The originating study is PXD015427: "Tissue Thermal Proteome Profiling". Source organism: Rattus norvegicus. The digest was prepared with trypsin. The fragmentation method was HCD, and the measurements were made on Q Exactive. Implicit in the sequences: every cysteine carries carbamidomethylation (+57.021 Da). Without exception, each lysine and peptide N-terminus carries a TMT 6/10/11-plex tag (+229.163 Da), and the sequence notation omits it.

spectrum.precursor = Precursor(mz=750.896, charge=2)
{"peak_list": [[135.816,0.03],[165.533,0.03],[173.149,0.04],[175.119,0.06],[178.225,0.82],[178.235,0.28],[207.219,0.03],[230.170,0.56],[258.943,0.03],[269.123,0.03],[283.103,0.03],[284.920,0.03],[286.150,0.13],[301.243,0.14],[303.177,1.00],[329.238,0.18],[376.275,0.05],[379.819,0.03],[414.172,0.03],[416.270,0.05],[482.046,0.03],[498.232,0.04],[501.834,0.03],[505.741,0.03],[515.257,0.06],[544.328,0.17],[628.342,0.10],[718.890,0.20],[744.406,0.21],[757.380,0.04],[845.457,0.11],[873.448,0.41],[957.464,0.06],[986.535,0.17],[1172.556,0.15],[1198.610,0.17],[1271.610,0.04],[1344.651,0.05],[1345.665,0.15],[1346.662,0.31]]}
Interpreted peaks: y1 +R (175.119), y2 +Q (303.177), y4 +PD (515.257), y5 +I (628.342), y6 +E (757.380), y8 +AE (957.464), y10 +SQ (1172.556), b1 +V (329.238), b2 +S (416.270), b3 +Q (544.328), b5 +AE (744.406), b6 +E (873.448), b7 +I (986.535), b9 +PD (1198.610), y2-NH3 (286.150), y4-NH3 (498.232), a1 (301.243), a6 (845.457), intact tag (230.170)
Sequence: VSQAEEIPDQR
Est. probability: 0.99
PTMs: only the fixed ones
Bond coverage: 8 of 10
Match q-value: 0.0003
Organism: Rattus norvegicus
Observed mass: 1499.777 Da
Order not fixed by the main ion series: A4-E5, P8-D9